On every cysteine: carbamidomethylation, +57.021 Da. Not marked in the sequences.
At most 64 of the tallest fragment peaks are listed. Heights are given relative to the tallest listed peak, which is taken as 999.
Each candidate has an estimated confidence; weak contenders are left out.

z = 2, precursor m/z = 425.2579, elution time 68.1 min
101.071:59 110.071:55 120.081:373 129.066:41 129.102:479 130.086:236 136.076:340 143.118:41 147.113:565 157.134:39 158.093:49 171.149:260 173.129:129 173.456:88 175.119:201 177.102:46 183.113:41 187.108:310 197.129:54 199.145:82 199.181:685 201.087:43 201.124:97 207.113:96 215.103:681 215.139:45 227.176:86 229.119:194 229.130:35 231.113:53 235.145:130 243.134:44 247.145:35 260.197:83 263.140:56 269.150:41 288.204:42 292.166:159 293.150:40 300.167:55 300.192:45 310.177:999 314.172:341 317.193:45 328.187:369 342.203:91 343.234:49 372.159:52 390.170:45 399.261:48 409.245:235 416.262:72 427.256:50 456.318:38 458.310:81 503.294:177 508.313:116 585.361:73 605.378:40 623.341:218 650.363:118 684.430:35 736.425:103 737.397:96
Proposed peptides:
1. LLDVVYK - near certain
Mods: none; Elemental formula: C41H68N8O11; Calculated mass: 848.5008 Da; Precursor error: +0.6 ppm; Share of listed intensity explained: 53%; Bond coverage: 6 of 6; Protein match: Stage II sporulation protein E (rsbU, D5RCK9); Organism: Fusobacterium nucleatum; Measured neutral mass: 848.501 Da; Stretches of unproven order: none
Peak assignments: {"y(2)": 310.177, "a(2)": 199.181, "y(1)": 147.113, "y(1)-H2O": 129.102, "internal LDV": 328.187, "internal DVV": 314.172, "immonium Y": 136.076, "y(1)-NH3": 130.086, "y(3)": 409.245, "y(5)": 623.341, "y(2)-H2O": 292.166, "y(4)": 508.313, "y(6)": 736.425, "b(3)": 342.203, "b(2)": 227.176, "internal LDVV": 427.256, "y(2)-NH3": 293.150}

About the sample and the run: The sample was obtained from Fusobacterium nucleatum subsp. nucleatum ATCC 23726. Sample conditions: strain: ATCC 23726; material: cells; genome: NZ_CP028109.1. Digestion was done with trypsin. Fragmentation: HCD; instrument: Orbitrap Fusion.